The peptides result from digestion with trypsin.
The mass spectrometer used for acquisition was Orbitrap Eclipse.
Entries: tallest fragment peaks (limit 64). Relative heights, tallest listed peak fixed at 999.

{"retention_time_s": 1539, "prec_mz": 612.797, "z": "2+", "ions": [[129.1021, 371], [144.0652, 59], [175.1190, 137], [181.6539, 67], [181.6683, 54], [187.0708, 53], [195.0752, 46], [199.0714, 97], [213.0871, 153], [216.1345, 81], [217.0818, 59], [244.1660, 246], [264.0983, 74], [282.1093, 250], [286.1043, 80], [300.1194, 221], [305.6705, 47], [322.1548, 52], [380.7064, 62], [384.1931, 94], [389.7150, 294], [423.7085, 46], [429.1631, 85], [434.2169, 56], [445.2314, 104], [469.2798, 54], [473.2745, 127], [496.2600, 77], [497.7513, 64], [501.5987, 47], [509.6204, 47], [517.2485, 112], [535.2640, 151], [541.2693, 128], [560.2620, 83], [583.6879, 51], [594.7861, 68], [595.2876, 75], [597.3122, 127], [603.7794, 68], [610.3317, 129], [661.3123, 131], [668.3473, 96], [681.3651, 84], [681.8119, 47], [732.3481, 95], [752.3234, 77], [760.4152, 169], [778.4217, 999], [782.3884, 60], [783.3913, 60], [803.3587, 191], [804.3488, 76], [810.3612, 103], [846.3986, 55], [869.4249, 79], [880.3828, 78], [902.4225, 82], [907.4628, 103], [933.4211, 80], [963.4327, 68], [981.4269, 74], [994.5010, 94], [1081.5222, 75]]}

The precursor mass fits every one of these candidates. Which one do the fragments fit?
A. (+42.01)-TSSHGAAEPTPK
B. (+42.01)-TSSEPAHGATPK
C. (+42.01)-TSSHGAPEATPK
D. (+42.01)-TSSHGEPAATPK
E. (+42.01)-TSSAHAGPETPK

B - (+42.01)-TSSEPAHGATPK. b and y ions with a match: 9 for A, 16 for B, 9 for C, 9 for D and 9 for E.

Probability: 0.99
Ion assignments:
129.1021  y1-H2O
144.0652  b1
199.0714  int. SE-H2O
213.0871  b2-H2O
217.0818  int. SE
244.1660  y2
300.1194  b3-H2O
305.6705  y6^2+
380.7064  y8-H2O^2+
389.7150  y8^2+
429.1631  b4-H2O
434.2169  int. PAHGA
445.2314  y9-H2O^2+
473.2745  y5
497.7513  y10^2+
535.2640  int. PAHGAT
541.2693  y11^2+
610.3317  y6
681.3651  y7
752.3234  b7
760.4152  y8-H2O
778.4217  y8
880.3828  b9
907.4628  y9
981.4269  b10
994.5010  y10
1081.5222  y11
Looks chimeric with: SKGEAGTGDVSNATTHM(+15.99)R (3+), giving y1 175.1190, b2 216.1345, y2 322.1548, y4 560.2620, y5 661.3123, y6 732.3481, b9 803.3587, b10 902.4225, y8 933.4211